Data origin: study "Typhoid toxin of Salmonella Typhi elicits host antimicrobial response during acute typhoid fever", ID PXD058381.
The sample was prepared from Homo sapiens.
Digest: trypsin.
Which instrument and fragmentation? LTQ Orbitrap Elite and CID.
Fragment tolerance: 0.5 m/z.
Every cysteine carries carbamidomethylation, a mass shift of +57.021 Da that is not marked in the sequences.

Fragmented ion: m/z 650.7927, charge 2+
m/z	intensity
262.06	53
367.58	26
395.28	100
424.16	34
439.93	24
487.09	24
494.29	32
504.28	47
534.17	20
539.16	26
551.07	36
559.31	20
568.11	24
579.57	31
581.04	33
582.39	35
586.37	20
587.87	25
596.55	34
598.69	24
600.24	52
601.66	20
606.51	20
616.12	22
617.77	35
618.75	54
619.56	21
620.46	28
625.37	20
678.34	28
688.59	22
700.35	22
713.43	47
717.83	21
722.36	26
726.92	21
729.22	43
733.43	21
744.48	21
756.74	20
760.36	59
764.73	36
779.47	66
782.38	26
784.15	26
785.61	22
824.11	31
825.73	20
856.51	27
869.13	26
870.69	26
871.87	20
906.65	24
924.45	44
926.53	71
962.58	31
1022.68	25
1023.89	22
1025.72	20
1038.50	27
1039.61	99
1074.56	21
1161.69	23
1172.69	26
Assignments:
* 395.28 = y3
* 1039.61 = y9
* 926.53 = y8
* 779.47 = y7
* 262.06 = b2
* 600.24 = y10 2+
* 504.28 = b4-H2O
* 494.29 = y4
* 722.36 = a6
Proposed sequence: TCIM[Oxidation]NNGVGYR (near certain, 99%)
Modified residues: oxidation on M4; Elemental formula: C52H85N17O18S2; Monoisotopic mass: 1299.5700 Da; Error: +0.7 ppm; Share of listed intensity explained: 27%; Cleavages seen: 6 of 10; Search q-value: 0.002; Organism: Homo sapiens; Neutral mass: 1299.571 Da